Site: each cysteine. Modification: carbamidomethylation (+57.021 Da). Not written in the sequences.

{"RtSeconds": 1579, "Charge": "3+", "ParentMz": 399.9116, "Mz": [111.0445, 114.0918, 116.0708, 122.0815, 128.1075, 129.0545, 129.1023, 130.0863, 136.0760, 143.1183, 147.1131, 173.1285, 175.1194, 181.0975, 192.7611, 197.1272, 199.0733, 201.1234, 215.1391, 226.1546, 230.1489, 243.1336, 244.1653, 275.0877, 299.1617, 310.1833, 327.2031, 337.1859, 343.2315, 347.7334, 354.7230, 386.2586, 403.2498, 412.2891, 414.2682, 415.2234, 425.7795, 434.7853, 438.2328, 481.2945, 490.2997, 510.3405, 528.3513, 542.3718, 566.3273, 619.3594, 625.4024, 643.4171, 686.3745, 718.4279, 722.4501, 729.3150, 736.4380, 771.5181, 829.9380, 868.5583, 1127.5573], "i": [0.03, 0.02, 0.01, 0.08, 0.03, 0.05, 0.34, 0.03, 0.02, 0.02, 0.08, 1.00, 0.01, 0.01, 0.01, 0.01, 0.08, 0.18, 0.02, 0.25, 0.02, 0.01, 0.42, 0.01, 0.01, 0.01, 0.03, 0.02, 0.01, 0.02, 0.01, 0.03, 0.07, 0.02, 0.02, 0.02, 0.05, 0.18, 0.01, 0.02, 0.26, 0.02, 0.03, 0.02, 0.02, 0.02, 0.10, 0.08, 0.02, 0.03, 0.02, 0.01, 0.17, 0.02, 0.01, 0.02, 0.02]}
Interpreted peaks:
147.1131 y1 +K
244.1653 y2 +P
343.2315 y3 +V
414.2682 y4 +A
542.3718 y5 +K
643.4171 y6 +T
771.5181 y7 +K
386.2586 y7++
868.5583 y8 +P
434.7853 y8++
201.1234 b2 +SL
129.1023 y1-H2O
130.0863 y1-NH3
226.1546 y2-H2O
625.4024 y6-H2O
425.7795 y8-H2O++
490.2997 y9-H2O++
173.1285 a2
197.1272 int(VP)
215.1391 int(LE-CO)
230.1489 int(KT)
243.1336 int(LE)
327.2031 int(PKT)
Call: SLEPKTKAVPK - almost certain, 99%
Modified residues: none
Elemental formula: C54H96N14O16
Monoisotopic mass: 1196.7129 Da
Backbone bonds with an ion: 9 of 10
Protein: Nicotinamide/nicotinic acid mononucleotide adenylyltransferase 1 (NMNAT1, Q9HAN9)
Protein positions: 140-150
Species: Homo sapiens
Measured neutral mass: 1196.713 Da
Order not fixed by the main ion series: S1-L2

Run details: Species of origin: Homo sapiens. Enzymatic digestion was performed using trypsin. Peptide fragmentation: HCD.